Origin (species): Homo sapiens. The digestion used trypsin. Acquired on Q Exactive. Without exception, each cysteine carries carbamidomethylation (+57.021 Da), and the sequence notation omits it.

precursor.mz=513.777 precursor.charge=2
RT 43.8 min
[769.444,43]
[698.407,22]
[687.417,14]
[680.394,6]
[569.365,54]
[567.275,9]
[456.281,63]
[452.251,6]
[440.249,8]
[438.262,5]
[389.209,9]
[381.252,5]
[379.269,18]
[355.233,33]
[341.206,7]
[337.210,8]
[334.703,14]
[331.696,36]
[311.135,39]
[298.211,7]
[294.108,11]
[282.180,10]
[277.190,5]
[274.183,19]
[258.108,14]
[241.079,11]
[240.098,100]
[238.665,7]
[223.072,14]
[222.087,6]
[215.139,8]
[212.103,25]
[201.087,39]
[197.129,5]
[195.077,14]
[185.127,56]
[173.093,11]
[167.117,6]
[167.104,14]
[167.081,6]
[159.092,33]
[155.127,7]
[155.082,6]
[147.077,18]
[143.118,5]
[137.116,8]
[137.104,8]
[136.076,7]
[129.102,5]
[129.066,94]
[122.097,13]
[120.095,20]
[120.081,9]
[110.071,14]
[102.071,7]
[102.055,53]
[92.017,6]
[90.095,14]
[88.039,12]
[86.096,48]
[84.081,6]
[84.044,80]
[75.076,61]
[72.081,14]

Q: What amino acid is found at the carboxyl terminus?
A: That is arginine (R).

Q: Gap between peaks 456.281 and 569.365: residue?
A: The match is leucine or isoleucine (L/I): gap 113.084, residue mass 113.084.

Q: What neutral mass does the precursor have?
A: 1025.539 Da; that is (m/z − 1.00728) times 2.

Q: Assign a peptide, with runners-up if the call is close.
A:
* EQAELTGLR(+10) - secure, 99%

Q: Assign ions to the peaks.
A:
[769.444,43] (y7)
[698.407,22] (y6)
[687.417,14] (unknown)
[680.394,6] (y6-H2O)
[569.365,54] (y5)
[567.275,9] (unknown)
[456.281,63] (y4)
[452.251,6] (unknown)
[440.249,8] (y8-H2O(2+))
[438.262,5] (unknown)
[389.209,9] (unknown)
[381.252,5] (unknown)
[379.269,18] (unknown)
[355.233,33] (y3)
[341.206,7] (unknown)
[337.210,8] (unknown)
[334.703,14] (unknown)
[331.696,36] (unknown)
[311.135,39] (b3-H2O)
[298.211,7] (y2)
[294.108,11] (unknown)
[282.180,10] (unknown)
[277.190,5] (unknown)
[274.183,19] (unknown)
[258.108,14] (b2)
[241.079,11] (b2-NH3)
[240.098,100] (b2-H2O)
[238.665,7] (unknown)
[223.072,14] (unknown)
[222.087,6] (unknown)
[215.139,8] (int LT)
[212.103,25] (unknown)
[201.087,39] (int AE)
[197.129,5] (int LT-H2O)
[195.077,14] (unknown)
[185.127,56] (y1)
[173.093,11] (int AE-CO)
[167.117,6] (y1-H2O)
[167.104,14] (unknown)
[167.081,6] (unknown)
[159.092,33] (unknown)
[155.127,7] (unknown)
[155.082,6] (unknown)
[147.077,18] (unknown)
[143.118,5] (unknown)
[137.116,8] (unknown)
[137.104,8] (unknown)
[136.076,7] (unknown)
[129.102,5] (unknown)
[129.066,94] (unknown)
[122.097,13] (unknown)
[120.095,20] (unknown)
[120.081,9] (unknown)
[110.071,14] (unknown)
[102.071,7] (unknown)
[102.055,53] (a1)
[92.017,6] (unknown)
[90.095,14] (unknown)
[88.039,12] (unknown)
[86.096,48] (L/I immonium)
[84.081,6] (unknown)
[84.044,80] (E-H2O immonium)
[75.076,61] (unknown)
[72.081,14] (unknown)

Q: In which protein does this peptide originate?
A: Serine/threonine-protein phosphatase PGAM5, mitochondrial (PGAM5, Q96HS1), residues 126 to 134.

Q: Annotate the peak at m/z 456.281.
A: It is y4 at m/z 456.281: the last 4 residues (TGLR), charge 1+.

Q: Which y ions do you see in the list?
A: y1, y2, y3, y4, y5, y6 and y7.